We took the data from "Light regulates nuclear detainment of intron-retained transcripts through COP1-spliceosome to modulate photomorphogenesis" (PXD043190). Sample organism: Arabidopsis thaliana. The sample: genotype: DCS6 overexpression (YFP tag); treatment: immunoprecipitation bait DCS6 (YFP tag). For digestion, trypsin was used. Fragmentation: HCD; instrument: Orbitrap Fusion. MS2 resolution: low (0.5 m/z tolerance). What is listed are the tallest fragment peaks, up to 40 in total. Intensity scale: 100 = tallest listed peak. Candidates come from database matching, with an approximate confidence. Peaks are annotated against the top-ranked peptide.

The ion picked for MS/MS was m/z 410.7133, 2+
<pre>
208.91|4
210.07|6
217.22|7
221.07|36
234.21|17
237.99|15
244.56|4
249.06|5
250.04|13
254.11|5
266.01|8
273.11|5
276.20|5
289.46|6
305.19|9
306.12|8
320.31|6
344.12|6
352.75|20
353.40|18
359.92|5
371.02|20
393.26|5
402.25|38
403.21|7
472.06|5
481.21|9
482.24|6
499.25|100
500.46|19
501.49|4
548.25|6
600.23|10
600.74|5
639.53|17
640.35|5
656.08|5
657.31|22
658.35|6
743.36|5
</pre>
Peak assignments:
  221.07 b2
  234.21 y2
  250.04 y5(2+)
  305.19 y3
  402.25 y4
  403.21 y4 isotope
  481.21 y5-H2O
  499.25 y5
  600.23 y6
  657.31 y7
  658.35 y7 isotope
Peptide candidates: {"YGTPPASK": "very high, 99%"}
Molecular formula: C37H57N9O12
Share of listed intensity explained: 53%
Measured neutral mass: 819.412 Da
Order not fixed by the main ion series: S7-K8